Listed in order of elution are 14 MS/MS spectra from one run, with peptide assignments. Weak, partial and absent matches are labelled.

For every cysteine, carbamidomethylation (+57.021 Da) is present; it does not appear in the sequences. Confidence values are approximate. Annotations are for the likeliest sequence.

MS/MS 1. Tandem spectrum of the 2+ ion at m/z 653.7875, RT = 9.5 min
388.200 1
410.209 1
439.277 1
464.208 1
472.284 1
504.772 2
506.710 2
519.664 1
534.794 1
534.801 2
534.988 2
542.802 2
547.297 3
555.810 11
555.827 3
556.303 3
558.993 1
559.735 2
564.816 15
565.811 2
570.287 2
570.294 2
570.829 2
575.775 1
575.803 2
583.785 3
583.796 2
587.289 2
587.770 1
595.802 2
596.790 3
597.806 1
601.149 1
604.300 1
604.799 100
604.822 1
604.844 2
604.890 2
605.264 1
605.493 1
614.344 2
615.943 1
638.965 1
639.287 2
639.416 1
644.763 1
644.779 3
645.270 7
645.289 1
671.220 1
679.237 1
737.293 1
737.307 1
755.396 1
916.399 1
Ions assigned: y6 (570.287), b8 (737.293), y12-H2O++ (559.735), precursor-H3PO4++ (604.799), precursor-H2O++ (644.779), precursor-NH3++ (645.270)
Top candidate: GLTGS(ph)PGSPGPDGK
Estimated probability: 30%
Lower-ranked matches: GLTGSPGS(ph)PGPDGK (25%); something else (45%)

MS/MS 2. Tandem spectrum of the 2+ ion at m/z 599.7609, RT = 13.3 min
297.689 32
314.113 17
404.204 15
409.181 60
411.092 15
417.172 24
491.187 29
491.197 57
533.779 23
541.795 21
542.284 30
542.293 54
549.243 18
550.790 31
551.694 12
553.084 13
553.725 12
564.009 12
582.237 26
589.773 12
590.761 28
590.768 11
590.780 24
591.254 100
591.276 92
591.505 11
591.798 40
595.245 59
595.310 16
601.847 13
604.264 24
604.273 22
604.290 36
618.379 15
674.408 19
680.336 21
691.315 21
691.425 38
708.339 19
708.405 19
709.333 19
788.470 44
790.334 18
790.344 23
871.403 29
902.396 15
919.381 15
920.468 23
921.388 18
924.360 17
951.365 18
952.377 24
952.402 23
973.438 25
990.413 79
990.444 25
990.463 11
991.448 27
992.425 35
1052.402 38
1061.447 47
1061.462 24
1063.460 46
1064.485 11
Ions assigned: y3 (491.187), y4 (604.273), y6 (790.334), y7 (919.381), y8 (990.413), y9 (1061.462), b4 (409.181), b6 (595.245), b7 (708.339), b8 (951.365), b9 (1052.402), a7 (680.336), precursor-H2O++ (590.761), precursor-NH3++ (591.254)
Top candidate: HAAEGEIY(ph)TK
Estimated probability: 99%

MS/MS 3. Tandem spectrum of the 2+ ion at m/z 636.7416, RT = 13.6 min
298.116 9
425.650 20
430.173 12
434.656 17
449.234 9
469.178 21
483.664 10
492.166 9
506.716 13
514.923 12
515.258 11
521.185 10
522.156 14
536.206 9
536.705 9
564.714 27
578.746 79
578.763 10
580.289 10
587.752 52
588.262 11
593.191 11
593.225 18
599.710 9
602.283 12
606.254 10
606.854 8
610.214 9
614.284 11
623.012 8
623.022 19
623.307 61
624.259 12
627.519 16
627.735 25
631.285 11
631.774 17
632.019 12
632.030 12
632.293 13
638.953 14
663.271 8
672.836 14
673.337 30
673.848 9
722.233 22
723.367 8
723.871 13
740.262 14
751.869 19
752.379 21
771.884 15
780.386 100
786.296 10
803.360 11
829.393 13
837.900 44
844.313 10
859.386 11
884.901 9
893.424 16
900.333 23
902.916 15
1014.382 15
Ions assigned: y7 (786.296), y9 (900.333), y11 (1014.382), y12++ (536.206), y13++ (564.714), y14++ (593.225), b7 (430.173), y10-H3PO4 (859.386), b5-H2O (298.116), b8-H2O (469.178), precursor-H3PO4++ (587.752), precursor-H2O++ (627.735), y12++ isotope (536.705)
Top candidate: SGGGGGGGGSS(ph)WGGR
Estimated probability: 60%
Lower-ranked matches: SGGGGGGGGS(ph)SWGGR (35%)

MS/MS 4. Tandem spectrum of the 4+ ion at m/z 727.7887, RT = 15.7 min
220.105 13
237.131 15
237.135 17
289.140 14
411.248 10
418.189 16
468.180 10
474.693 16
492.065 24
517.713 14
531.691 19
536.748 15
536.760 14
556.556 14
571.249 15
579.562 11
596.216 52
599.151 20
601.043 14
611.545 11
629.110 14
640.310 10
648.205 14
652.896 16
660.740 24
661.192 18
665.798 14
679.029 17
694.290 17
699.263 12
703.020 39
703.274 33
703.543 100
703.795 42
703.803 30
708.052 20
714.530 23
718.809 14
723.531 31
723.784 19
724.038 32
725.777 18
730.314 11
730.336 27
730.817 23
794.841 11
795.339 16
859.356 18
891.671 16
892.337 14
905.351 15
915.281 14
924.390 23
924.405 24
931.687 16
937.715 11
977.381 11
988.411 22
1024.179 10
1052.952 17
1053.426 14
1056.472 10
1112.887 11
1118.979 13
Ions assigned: y8++ (536.760), y10++ (665.798), y11++ (730.314), y12++ (794.841), y13++ (859.356), y15++ (988.411), y21++++ (703.020), b2 (237.135), b8++ (531.691), b9++ (596.216), b10++ (660.740), y3-NH3 (411.248), b7-H3PO4++ (418.189), precursor-NH3++++ (723.531), y21++++ isotope (703.274), precursor-NH3++++ isotope (723.784), precursor-NH3++++ 2nd isotope (724.038), y12++ isotope (795.339)
Top candidate: VHDRS(ph)EEEEEEEEEEEEEQPRR
Estimated probability: 90%

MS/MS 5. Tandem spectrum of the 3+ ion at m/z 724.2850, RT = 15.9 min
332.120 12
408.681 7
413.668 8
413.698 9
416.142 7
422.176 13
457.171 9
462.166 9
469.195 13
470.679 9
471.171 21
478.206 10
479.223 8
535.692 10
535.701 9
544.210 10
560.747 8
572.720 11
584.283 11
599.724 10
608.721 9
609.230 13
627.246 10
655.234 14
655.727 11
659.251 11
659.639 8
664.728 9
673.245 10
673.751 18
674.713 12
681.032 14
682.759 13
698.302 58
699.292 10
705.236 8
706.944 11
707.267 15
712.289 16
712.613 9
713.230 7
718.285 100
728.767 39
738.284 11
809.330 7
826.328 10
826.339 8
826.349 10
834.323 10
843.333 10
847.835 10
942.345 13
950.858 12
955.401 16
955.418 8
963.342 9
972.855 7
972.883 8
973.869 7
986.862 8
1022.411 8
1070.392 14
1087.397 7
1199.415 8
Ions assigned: y4 (478.206), y6 (698.302), y7 (826.349), y8 (955.401), b6 (843.333), b6++ (422.176), b8 (1087.397), b8++ (544.210), b9++ (608.721), b10++ (673.245), y7-NH3 (809.330), y8-H2O++ (469.195), y15-H2O++ (963.342), b6-NH3 (826.328), b6-NH3++ (413.668), b7-H2O++ (470.679), b7-NH3++ (471.171), b8-NH3 (1070.392), b8-NH3++ (535.692), b9-NH3 (1199.415), b9-H2O++ (599.724), b10-NH3++ (664.728), b11-NH3++ (728.767), precursor-H2O+++ (718.285)
Top candidate: QVTRDY(ph)DEEEQGYDSEK
Estimated probability: 90%

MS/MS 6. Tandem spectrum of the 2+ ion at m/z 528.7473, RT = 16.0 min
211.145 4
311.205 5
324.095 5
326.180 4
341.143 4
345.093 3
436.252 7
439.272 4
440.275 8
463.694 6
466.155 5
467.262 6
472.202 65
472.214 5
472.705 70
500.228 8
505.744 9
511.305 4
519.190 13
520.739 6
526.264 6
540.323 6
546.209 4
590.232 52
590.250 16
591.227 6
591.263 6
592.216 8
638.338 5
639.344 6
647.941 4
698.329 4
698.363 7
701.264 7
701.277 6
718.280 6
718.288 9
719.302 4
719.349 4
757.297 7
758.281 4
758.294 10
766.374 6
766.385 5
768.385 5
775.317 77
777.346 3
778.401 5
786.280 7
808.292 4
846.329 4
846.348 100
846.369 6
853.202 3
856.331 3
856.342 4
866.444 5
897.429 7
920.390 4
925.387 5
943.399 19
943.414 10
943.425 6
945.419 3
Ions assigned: y3 (519.190), y4 (590.232), y5 (718.288), y6 (775.317), y7 (846.348), y8 (943.399), y8++ (472.202), b2 (211.145), b5 (467.262), b7 (639.344), y5-NH3 (701.264), y6-H2O (757.297), y6-NH3 (758.281), y8-H2O (925.387), y8-NH3++ (463.694), internal PAGQAT (526.264), y8++ isotope (472.705)
Top candidate: LPAGQATY(ph)R
Estimated probability: 99%

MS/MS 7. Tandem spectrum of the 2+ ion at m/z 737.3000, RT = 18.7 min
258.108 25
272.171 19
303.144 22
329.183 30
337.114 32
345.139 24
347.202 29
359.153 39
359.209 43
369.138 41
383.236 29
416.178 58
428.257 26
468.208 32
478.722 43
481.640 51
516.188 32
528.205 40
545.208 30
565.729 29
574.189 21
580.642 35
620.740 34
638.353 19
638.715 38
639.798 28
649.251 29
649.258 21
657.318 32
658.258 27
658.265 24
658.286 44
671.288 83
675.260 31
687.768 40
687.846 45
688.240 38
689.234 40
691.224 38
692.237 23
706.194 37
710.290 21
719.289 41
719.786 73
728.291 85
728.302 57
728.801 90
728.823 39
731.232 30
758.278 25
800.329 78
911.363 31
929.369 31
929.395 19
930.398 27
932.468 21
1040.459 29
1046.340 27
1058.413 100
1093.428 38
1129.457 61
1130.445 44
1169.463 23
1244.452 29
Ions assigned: y2 (272.171), y4 (428.257), y5 (671.288), y6 (800.329), y7 (929.369), y8 (1058.413), y9 (1129.457), y11++ (658.265), b4 (345.139), b5 (416.178), b9 (1046.340), y7-H2O (911.363), y10-H2O++ (620.740), y11-H2O++ (649.258), precursor-H2O++ (728.291), internal GEA (258.108), internal TGEA (359.153)
Top candidate: GTGEAEEEY(ph)VGPR
Estimated probability: 99%

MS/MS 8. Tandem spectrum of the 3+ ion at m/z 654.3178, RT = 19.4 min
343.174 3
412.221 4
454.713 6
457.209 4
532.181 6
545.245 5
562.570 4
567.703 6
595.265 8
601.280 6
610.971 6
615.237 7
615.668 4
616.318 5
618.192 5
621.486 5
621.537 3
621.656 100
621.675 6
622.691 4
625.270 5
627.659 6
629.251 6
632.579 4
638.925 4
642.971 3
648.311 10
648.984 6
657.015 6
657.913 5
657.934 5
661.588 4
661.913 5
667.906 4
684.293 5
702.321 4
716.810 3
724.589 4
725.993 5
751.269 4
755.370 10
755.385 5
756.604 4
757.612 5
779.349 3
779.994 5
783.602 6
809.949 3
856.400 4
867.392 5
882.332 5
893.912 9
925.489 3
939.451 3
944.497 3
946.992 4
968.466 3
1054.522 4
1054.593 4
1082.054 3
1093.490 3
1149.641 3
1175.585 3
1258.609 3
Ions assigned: y9 (1093.490), y15++ (867.392), b3 (343.174), b7 (755.385), b9 (925.489), b10 (1054.522), b16++ (893.912), y10-NH3++ (595.265), precursor-H3PO4+++ (621.656), precursor-H2O+++ (648.311)
Top candidate: RADLNQGIGEPQS(ph)PSRR
Estimated probability: 55%
Lower-ranked matches: RADLNQGIGEPQSPS(ph)RR (35%)

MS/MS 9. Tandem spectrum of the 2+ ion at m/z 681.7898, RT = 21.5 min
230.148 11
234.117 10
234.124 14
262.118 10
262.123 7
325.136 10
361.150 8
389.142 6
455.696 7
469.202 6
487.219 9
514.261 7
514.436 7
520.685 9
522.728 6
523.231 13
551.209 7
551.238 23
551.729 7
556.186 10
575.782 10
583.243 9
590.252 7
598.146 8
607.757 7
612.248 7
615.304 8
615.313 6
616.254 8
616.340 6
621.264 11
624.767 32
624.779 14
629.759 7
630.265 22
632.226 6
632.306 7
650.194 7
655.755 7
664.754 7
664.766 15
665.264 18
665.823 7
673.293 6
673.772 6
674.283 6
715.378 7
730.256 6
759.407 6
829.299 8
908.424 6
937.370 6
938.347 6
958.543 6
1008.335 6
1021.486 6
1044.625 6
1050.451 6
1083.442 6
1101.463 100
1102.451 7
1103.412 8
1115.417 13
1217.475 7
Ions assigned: y4 (514.261), y5 (615.313), y8++ (522.728), y9 (1101.463), y9++ (551.238), y10++ (624.767), b2 (262.118), b9 (1115.417), y2-H2O (230.148), y9-H2O (1083.442), y10-NH3++ (616.254), b4-NH3 (389.142), b6-H2O (730.256), a2 (234.124), internal THET (469.202)
Top candidate: NFGSY(ph)VTHETK
Estimated probability: 98%

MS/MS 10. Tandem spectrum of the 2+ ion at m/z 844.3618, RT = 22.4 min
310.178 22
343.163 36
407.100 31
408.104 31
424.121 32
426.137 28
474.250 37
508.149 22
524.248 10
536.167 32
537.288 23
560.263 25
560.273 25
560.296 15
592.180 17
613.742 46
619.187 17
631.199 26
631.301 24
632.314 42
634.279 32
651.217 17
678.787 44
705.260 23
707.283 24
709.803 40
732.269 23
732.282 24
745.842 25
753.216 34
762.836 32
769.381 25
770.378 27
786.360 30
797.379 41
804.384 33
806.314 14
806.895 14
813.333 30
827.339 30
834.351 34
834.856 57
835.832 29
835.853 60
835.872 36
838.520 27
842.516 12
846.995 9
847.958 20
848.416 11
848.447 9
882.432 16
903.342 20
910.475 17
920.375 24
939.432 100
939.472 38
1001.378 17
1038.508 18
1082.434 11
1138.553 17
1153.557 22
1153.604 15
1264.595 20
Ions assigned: y2 (310.178), y4 (560.273), y5 (631.301), y8 (939.432), y10 (1153.557), y12++ (762.836), b2 (407.100), b6 (806.314), y11-NH3 (1264.595), y11-H2O++ (632.314), b4-NH3 (619.187), b5-NH3 (732.269), b7-NH3 (903.342), precursor-NH3++ (835.853)
Top candidate: YY(ph)QTIGNHASYYK
Estimated probability: 99%

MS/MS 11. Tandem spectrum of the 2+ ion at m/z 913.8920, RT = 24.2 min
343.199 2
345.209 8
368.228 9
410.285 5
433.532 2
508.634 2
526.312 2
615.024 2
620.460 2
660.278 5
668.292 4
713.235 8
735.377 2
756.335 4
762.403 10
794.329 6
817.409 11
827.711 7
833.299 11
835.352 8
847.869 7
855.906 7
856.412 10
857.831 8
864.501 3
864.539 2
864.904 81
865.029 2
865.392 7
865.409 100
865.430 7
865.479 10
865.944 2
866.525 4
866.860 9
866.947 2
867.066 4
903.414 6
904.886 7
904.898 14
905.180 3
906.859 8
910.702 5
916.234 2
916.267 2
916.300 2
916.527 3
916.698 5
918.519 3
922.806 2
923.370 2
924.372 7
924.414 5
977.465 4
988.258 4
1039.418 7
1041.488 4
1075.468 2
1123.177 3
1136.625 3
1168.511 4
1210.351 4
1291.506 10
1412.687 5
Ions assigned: y4 (660.278), y6 (903.414), y10 (1291.506), b8 (924.372), b9 (1039.418), precursor-H3PO4++ (864.904), precursor-H2O++ (904.886), precursor-H3PO4++ isotope (865.409)
Top candidate: RVS(ph)ISEGDDKIEY(ph)R
Estimated probability: 65%
Lower-ranked matches: RVSIS(ph)EGDDKIEY(ph)R (25%)

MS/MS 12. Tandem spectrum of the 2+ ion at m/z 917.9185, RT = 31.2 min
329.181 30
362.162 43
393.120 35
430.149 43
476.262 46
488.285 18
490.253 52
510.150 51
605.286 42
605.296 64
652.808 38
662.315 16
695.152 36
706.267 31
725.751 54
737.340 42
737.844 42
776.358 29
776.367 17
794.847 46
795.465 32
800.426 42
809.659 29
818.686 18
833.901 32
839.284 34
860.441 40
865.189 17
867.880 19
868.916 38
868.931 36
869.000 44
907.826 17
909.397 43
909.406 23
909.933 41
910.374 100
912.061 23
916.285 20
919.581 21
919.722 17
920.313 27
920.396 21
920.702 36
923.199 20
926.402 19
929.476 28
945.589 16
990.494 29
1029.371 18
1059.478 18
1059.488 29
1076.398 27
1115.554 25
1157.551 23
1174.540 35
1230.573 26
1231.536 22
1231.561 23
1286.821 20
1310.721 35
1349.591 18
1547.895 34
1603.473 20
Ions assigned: y4 (488.285), y9 (1059.488), y11 (1230.573), y13++ (737.340), y14++ (794.847), b5 (605.296), b6 (662.315), b7 (776.358), b9 (1076.398), precursor-H3PO4++ (868.931), precursor-NH3++ (909.406), y13++ isotope (737.844)
Top candidate: VFDKDGNGY(ph)ISAAELR
Estimated probability: 90%

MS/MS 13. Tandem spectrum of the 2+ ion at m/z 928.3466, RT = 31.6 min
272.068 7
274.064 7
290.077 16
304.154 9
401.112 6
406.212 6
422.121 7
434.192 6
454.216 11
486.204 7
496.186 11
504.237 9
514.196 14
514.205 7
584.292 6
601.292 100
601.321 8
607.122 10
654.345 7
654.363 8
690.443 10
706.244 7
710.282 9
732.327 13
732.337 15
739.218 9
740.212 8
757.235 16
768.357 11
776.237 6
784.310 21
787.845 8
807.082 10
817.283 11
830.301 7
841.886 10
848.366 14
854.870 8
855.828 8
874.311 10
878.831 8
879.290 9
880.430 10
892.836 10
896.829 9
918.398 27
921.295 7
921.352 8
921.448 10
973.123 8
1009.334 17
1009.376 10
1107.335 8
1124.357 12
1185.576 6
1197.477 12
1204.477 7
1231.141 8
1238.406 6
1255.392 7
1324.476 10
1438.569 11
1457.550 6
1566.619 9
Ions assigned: y4 (504.237), y5 (601.292), y6 (732.337), y8 (918.398), y10 (1324.476), y12 (1566.619), b2 (290.077), b7 (1009.334), b8 (1124.357), b9 (1255.392), y11-H2O++ (710.282), b2-H2O (272.068), b3-H2O (401.112), b4-H2O (514.196), b5-H2O (757.235)
Top candidate: ECEIY(ph)YADMPAEER
Estimated probability: 70%
Lower-ranked matches: ECEIYY(ph)ADMPAEER (25%)

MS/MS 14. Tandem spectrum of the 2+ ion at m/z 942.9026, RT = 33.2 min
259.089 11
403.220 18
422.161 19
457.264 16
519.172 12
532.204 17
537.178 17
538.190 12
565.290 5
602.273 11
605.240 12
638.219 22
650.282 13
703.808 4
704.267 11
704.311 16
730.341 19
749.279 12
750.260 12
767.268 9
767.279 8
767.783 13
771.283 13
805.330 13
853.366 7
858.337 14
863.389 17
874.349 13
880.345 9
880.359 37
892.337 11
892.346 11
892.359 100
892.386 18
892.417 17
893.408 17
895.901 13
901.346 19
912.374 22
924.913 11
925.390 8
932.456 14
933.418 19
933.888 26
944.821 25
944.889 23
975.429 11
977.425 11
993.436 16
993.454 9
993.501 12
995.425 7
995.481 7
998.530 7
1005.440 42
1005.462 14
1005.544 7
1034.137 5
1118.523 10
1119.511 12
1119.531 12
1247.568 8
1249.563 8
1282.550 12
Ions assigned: y5 (704.267), y6 (805.330), y7 (892.359), y8 (1005.440), y9 (1118.523), y10 (1247.568), b4 (537.178), b5 (638.219), b6 (767.268), b7 (880.359), b8 (993.436), b11 (1282.550), y7-H2O (874.349), y12-H2O++ (730.341), b4-H2O (519.172), b8-H2O (975.429), precursor-H2O++ (933.888), internal ISTT (403.220), internal TELI (457.264), y9 isotope (1119.531)
Top candidate: DYEETELISTTANY(ph)R
Estimated probability: 99%

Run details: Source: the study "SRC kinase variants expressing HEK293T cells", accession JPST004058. The sample material stems from Homo sapiens. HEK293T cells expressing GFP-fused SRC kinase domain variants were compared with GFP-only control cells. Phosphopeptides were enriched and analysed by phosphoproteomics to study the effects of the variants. Sample conditions: strain: HEK293T; material: cell lysate; extract: TiO2 phosphopeptide enrichment. Protease: trypsin.